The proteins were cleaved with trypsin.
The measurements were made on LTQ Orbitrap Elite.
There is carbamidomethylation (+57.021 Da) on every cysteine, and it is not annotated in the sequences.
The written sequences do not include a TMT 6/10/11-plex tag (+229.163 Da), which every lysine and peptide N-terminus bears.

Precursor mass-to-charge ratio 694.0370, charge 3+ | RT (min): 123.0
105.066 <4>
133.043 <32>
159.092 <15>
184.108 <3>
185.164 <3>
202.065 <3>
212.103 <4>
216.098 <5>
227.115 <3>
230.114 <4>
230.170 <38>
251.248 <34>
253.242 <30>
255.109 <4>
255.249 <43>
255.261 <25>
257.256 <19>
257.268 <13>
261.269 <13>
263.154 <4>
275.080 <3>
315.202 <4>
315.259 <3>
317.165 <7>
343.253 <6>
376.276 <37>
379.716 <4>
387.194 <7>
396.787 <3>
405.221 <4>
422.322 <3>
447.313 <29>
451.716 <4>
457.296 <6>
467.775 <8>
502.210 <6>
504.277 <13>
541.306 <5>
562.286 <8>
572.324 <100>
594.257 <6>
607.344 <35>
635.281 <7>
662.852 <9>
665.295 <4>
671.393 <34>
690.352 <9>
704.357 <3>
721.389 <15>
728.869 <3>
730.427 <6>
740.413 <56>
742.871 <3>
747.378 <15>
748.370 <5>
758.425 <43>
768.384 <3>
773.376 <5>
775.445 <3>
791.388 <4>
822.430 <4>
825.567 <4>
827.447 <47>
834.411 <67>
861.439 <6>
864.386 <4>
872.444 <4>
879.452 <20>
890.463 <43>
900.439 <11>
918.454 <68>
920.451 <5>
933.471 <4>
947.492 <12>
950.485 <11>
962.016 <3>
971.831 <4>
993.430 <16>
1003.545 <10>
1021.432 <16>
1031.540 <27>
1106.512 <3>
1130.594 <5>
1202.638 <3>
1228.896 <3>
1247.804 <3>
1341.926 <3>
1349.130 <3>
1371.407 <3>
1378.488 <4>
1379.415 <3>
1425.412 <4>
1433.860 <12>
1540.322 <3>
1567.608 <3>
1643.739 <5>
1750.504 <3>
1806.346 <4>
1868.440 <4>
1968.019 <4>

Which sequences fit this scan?
LGGDVSCLVAGTNCAK (confidence 99%)

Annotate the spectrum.
y1 +K 376.276 | y2 +A 447.313 | y3 +C 607.344 | y4 +N 721.389 | y5 +T 822.430 | y6 +G 879.452 | y7 +A 950.485 | b1 +L 343.253 | b3 +GG 457.296 | b4 +D 572.324 | b5 +V 671.393 | b6 +S 758.425 | b7 +C 918.454 | b8 +L 1031.540 | y4-NH3 704.357 | y6-H2O 861.439 | y7-NH3 933.471 | b6-H2O 740.413 | b7-H2O 900.439 | a1 315.259 | a6 730.427 | a7 890.463 | a8 1003.545 | int(AGT-H2O) 212.103 | int(TN) 216.098 | int(AGT) 230.114 | int(NC) 275.080 | C(cam) immonium 133.043 | tag ion 230.170